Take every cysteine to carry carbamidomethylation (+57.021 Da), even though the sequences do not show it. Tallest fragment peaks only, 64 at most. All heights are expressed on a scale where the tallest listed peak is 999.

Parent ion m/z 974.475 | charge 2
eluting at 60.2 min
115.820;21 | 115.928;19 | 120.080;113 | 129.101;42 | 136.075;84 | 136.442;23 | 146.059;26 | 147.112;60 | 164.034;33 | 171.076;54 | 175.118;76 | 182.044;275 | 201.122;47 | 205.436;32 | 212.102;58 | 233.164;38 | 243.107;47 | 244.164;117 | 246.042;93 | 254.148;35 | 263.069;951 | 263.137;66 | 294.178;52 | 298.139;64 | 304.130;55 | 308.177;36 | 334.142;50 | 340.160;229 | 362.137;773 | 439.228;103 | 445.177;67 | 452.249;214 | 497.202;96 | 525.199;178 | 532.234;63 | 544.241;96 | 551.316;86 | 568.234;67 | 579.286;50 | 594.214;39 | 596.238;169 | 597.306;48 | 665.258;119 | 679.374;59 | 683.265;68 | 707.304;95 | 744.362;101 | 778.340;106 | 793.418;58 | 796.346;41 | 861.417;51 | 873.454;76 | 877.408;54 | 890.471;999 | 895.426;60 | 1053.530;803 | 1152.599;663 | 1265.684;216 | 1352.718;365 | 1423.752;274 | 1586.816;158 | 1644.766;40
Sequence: DM[+15.9949]VYASIVYPNQVSAFK (confidence 99%)
Chemical formula: C89H134N20O27S | Calculated mass: 1946.9448 Da | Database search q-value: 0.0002 | Precursor neutral mass: 1946.935 Da
Peak labels: [(120.080, "immonium F"), (129.101, "y1-H2O"), (136.075, "immonium Y"), (147.112, "y1"), (201.122, "internal-SI"), (212.102, "internal-PN"), (243.107, "internal-NQ"), (263.069, "b2"), (263.137, "internal-VY"), (294.178, "y2"), (298.139, "b3-CH4SO"), (334.142, "a3"), (340.160, "internal-PNQ"), (362.137, "b3"), (439.228, "internal-PNQV"), (452.249, "y4"), (497.202, "a4"), (525.199, "b4"), (532.234, "b5-CH4SO"), (551.316, "y5"), (596.238, "b5"), (665.258, "b6-H2O"), (679.374, "y6"), (683.265, "b6"), (778.340, "b7-H2O"), (793.418, "y7"), (796.346, "b7"), (877.408, "b8-H2O"), (890.471, "y8"), (895.426, "b8"), (1053.530, "y9"), (1152.599, "y10"), (1265.684, "y11"), (1352.718, "y12"), (1423.752, "y13"), (1586.816, "y14")]

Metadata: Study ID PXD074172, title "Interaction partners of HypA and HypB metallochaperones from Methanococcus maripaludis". The sample was obtained from Methanococcus maripaludis. Experimental condition: material: Strep-Tactin affinity-purified protein complexes. The digestion used trypsin. Acquisition was done on Orbitrap Fusion Lumos.